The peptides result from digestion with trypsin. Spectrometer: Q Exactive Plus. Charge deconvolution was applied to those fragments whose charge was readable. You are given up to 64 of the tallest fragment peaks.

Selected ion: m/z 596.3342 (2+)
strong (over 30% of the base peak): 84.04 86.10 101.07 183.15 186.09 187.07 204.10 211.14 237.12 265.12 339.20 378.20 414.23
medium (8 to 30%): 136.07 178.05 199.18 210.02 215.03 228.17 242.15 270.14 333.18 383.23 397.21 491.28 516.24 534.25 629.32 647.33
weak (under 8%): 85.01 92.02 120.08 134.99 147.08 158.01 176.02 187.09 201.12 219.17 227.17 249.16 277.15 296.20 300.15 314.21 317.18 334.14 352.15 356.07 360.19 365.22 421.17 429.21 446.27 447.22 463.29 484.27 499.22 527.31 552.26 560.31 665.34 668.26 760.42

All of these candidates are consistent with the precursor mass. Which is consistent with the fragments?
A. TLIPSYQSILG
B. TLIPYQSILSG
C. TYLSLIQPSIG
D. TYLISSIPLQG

D, that is, TYLISSIPLQG. Matched b and y fragment ions: 0 for A, 0 for B, 2 for C and 8 for D.

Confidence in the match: 99%
Explained peaks: [(84.04, "Q-NH3 immonium"), (86.10, "L/I immonium"), (101.07, "Q immonium"), (136.07, "Y immonium"), (183.15, "int(IP-CO)"), (186.09, "y2-H2O"), (187.07, "y2-NH3"), (187.09, "y2-H2O 13C"), (199.18, "int(LI-CO)"), (201.12, "int(IS)"), (204.10, "y2"), (211.14, "int(IP)"), (227.17, "int(LI)"), (237.12, "a2"), (242.15, "int(LQ)"), (249.16, "int(YL-CO)"), (265.12, "b2"), (277.15, "int(YL)"), (296.20, "int(LIS-H2O)"), (300.15, "y3-NH3"), (314.21, "int(LIS)"), (317.18, "y3"), (339.20, "int(PLQ)"), (360.19, "b3-H2O"), (378.20, "b3"), (397.21, "y4-NH3"), (414.23, "y4"), (463.29, "a4"), (491.28, "b4"), (527.31, "y5"), (560.31, "b5-H2O"), (647.33, "b6-H2O"), (665.34, "b6"), (760.42, "b7-H2O")]